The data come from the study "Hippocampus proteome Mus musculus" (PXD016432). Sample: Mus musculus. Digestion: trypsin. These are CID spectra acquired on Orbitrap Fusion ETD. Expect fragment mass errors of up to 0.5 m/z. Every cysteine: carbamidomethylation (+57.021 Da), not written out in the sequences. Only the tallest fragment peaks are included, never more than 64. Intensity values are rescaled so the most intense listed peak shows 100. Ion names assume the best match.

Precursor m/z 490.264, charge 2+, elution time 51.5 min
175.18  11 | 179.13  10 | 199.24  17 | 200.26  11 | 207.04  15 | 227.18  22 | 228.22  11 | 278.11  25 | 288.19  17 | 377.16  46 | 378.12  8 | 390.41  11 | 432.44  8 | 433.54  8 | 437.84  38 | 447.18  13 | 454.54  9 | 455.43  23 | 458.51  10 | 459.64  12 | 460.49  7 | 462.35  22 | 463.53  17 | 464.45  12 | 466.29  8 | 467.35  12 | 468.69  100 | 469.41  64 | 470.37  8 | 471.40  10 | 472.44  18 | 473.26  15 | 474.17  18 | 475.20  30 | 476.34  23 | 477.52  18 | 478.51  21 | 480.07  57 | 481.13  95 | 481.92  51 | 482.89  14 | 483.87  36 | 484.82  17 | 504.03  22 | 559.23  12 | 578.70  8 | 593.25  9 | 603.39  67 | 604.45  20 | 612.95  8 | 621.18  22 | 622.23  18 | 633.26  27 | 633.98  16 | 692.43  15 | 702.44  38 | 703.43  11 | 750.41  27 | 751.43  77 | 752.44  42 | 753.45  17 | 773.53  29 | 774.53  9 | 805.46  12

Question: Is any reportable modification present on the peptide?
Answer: Yes, the peptide carries carbamylation on the N-terminus.

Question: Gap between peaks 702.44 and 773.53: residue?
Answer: The residue matching the gap of 71.09 is alanine (A), residue mass 71.04.

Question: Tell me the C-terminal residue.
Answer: Arginine, written R.

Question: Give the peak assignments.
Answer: 175.18 -> y1 +R, 288.19 -> y2 +L, 603.39 -> y5 +DTV, 702.44 -> y6 +V, 773.53 -> y7 +A, 207.04 -> b1 +(carb)-Y, 278.11 -> b2 +A, 377.16 -> b3 +V, 593.25 -> b5 +DT, 692.43 -> b6 +V, 805.46 -> b7 +L, 474.17 -> b4-H2O, 179.13 -> a1, 481.13 -> parent-H2O++, 378.12 -> b3 isotope, 604.45 -> y5 isotope, 703.43 -> y6 isotope, 774.53 -> y7 isotope

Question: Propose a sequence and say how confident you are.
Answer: (carb)-YAVDTVLR (prob. 85%)